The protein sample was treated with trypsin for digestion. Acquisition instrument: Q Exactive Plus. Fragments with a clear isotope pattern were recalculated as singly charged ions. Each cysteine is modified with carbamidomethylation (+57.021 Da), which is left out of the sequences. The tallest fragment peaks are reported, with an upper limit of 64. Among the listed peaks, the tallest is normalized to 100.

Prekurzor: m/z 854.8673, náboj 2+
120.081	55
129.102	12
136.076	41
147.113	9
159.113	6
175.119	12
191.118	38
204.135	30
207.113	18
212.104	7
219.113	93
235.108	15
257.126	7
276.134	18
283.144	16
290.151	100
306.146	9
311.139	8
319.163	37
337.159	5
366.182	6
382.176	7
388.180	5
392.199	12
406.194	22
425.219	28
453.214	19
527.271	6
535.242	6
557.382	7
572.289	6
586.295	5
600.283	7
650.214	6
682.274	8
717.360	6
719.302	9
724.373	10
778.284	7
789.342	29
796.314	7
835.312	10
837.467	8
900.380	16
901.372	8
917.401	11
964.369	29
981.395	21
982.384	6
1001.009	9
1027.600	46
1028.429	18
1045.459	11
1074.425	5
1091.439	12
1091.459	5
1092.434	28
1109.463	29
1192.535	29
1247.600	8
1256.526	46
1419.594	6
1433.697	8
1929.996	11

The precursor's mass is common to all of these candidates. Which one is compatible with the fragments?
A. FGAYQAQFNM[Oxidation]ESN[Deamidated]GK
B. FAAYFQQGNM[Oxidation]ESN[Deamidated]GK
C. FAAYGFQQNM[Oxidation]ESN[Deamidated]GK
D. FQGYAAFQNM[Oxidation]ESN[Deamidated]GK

FAAYFQQGNM[Oxidation]ESN[Deamidated]GK, candidate B. Series b and y, matched ions: 8 for A, 15 for B, 12 for C and 8 for D.

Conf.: very high, 99%
Peak assignments:
| m/z | ion |
|---|---|
| 120.081 | imm(F) |
| 129.102 | y1-H2O |
| 136.076 | imm(Y) |
| 147.113 | y1 |
| 191.118 | a2 |
| 204.135 | y2 |
| 207.113 | int. AY-CO |
| 219.113 | b2 |
| 235.108 | int. AY |
| 257.126 | int. QQ |
| 276.134 | int. FQ |
| 283.144 | int. YF-CO |
| 290.151 | b3 |
| 306.146 | int. AAY |
| 311.139 | int. YF |
| 319.163 | y3 |
| 382.176 | int. AYF |
| 388.180 | y4-H2O |
| 406.194 | y4 |
| 425.219 | a4 |
| 453.214 | b4 |
| 535.242 | y5 |
| 572.289 | a5 |
| 600.283 | b5 |
| 682.274 | y6 |
| 789.342 | y8-CH4SO |
| 796.314 | y7 |
| 917.401 | y9-CH4SO |
| 964.369 | y9-NH3 |
| 981.395 | y9 |
| 1045.459 | y10-CH4SO |
| 1091.439 | y10-H2O |
| 1092.434 | y10-NH3 |
| 1109.463 | y10 |
| 1192.535 | y11-CH4SO |
| 1256.526 | y11 |
| 1419.594 | y12 |